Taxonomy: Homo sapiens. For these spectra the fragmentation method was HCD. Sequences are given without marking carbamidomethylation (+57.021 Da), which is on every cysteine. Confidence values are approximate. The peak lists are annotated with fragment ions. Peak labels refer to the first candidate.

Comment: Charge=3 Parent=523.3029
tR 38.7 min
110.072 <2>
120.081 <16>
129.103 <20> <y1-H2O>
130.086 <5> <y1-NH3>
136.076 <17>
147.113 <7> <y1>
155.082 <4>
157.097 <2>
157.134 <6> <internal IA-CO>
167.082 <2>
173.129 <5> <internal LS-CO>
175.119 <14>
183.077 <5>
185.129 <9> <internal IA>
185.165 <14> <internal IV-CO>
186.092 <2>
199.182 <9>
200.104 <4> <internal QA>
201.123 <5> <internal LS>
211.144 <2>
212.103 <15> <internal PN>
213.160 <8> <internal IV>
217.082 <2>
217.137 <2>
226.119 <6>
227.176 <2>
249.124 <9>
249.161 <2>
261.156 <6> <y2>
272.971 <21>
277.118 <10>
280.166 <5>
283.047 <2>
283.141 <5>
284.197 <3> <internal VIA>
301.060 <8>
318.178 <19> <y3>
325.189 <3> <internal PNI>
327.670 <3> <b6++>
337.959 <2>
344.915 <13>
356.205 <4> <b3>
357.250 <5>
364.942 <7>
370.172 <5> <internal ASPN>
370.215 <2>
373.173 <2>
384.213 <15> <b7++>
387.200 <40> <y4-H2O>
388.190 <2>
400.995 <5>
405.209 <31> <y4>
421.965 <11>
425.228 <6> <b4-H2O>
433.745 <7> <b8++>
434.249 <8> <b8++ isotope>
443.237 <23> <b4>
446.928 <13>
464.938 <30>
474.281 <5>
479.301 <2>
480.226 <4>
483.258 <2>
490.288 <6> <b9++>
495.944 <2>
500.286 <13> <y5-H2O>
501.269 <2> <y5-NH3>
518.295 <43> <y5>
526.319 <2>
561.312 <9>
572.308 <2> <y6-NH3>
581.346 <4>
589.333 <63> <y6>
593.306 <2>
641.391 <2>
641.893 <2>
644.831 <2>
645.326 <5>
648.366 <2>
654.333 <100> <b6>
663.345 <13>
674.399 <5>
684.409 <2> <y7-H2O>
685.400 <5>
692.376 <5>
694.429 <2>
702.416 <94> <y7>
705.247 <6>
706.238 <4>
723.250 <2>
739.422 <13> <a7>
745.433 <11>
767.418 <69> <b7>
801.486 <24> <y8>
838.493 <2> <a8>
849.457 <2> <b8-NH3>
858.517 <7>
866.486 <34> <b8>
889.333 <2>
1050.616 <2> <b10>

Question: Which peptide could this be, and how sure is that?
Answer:
* RQASPNIVIALSGNK (very strong)

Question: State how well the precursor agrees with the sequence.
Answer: Compared with the calculated m/z (523.3020), the error amounts to +1.7 ppm.